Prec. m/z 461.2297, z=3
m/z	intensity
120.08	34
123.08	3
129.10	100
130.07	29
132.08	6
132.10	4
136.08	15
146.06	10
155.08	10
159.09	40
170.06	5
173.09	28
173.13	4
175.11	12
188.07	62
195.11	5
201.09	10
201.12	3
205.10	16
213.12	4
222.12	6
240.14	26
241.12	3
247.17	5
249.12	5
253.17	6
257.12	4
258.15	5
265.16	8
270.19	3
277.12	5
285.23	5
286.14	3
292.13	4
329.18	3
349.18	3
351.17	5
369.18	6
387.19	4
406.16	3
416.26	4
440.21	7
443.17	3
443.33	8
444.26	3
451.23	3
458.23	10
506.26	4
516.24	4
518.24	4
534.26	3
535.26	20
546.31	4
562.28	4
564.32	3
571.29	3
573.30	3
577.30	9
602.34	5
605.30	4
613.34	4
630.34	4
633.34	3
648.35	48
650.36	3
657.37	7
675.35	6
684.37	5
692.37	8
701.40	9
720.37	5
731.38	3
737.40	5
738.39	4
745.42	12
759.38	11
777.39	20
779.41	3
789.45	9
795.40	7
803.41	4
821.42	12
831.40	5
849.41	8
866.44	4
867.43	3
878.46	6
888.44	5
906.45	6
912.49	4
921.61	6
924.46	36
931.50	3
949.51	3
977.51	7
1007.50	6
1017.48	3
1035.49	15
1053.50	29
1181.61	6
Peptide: AEKEFELRSSW 99%
Mods: none; Chemical formula: C62H92N16O20; Error: -0.1 ppm; Matched intensity: 40%; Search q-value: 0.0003; Protein: Stromal interaction molecule 2 (STIM2, Q9P246); Protein's organism: Homo sapiens; Observed mass: 1380.667 Da; Order not fixed by the main ion series: A1-E2, R8-S9
Interpreted peaks: 648.35 is y5+, 159.09 is immonium W, 924.46 is y7+, 120.08 is immonium F, 1053.50 is y8+, 173.09 is a2+, 777.39 is y6+, 535.26 is y4+, 205.10 is y1+, 1035.49 is y8-H2O+, 759.38 is y6-H2O+, 458.23 is b4+, 201.09 is b2+, 577.30 is a5+, 440.21 is b4-H2O+, 369.18 is int EKE-H2O, 906.45 is y7-H2O+, 1181.61 is y9+, 518.24 is y4-NH3+, 387.19 is int EKE, 630.34 is y5-H2O+, 546.31 is int FELR, 605.30 is b5+, 292.13 is y2+, 534.26 is int EKEF, 444.26 is int LRSS, 406.16 is int EFE, 329.18 is b3+

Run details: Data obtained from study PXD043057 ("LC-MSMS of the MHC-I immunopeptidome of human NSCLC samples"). The sample was sourced from Homo sapiens. Conditions of this sample: material: lung tumor tissue; clinical group: non-small cell lung carcinoma; extract: MHC class I immunoprecipitation (W6/32), eluted peptides. Sample preparation did not include digestion with a protease. The mass spectrometer used for acquisition was orbitrap.